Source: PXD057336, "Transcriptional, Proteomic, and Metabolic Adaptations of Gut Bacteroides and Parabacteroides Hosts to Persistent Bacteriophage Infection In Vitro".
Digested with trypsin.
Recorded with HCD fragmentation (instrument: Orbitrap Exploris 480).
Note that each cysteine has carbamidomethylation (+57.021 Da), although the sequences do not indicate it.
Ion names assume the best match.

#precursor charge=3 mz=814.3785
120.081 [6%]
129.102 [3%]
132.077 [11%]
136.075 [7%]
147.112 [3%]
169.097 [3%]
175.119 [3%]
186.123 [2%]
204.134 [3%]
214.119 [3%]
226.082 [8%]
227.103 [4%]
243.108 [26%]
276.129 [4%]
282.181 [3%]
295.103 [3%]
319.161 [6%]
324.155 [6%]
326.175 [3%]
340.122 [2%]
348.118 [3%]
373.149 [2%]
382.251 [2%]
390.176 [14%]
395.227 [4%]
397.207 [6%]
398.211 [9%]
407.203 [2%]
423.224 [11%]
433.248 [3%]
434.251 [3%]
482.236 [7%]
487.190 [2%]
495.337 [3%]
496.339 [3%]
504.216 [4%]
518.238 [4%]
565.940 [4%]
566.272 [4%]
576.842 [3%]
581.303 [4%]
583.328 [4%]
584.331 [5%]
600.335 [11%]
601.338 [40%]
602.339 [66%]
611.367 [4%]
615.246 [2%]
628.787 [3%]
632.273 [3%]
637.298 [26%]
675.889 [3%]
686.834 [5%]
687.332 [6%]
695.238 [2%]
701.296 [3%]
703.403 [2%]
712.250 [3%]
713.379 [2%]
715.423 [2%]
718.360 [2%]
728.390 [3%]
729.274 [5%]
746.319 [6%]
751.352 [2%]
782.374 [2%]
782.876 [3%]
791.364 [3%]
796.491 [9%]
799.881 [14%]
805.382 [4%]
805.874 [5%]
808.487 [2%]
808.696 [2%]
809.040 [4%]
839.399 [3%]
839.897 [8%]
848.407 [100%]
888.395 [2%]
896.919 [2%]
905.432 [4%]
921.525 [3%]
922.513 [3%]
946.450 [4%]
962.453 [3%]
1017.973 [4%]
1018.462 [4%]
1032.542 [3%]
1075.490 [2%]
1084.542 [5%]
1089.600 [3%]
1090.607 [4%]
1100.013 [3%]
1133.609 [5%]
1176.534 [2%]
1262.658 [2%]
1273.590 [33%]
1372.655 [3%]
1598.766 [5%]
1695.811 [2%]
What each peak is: 175.119 [y1 +R] | 482.236 [y4 +GSY] | 581.303 [y5 +V] | 718.360 [y6 +H] | 946.450 [y8 +NN] | 1075.490 [y9 +E] | 1176.534 [y10 +T] | 1273.590 [y11 +P] | 637.298 [y11 2+] | 1372.655 [y12 +V] | 686.834 [y12 2+] | 751.352 [y13 2+ +E] | 1598.766 [y14 +P] | 799.881 [y14 2+] | 1695.811 [y15 +P] | 848.407 [y15 2+] | 905.432 [y16 2+ +N] | 962.453 [y17 2+ +N] | 1100.013 [y19 2+ +FQ] | 243.108 [b2 +NQ] | 390.176 [b3 +F] | 518.238 [b4 +Q] | 632.273 [b5 +N] | 746.319 [b6 +N] | 407.203 [y3-H2O] | 628.787 [y11-NH3 2+] | 791.364 [y14-NH3 2+] | 839.399 [y15-H2O 2+] | 839.897 [y15-NH3 2+] | 896.919 [y16-NH3 2+] | 1017.973 [y18-NH3 2+] | 226.082 [b2-NH3] | 373.149 [b3-NH3] | 615.246 [b5-NH3] | 808.696 [precursor-NH3 3+] | 227.103 [internal PE] | 324.155 [internal PPE] | 423.224 [internal PPEV] | 504.216 [internal FQNN] | 120.081 [F immonium] | 136.075 [Y immonium] | 687.332 [y12 2+ M+1]
Peptide candidates:
1) NQFQNNPPEVPTENNHVGSYR | high
Modifications: none | Elemental formula: C104H153N33O36 | Precursor error: -0.8 ppm | Intensity explained: 54% | Cleavages seen: 16 of 20 | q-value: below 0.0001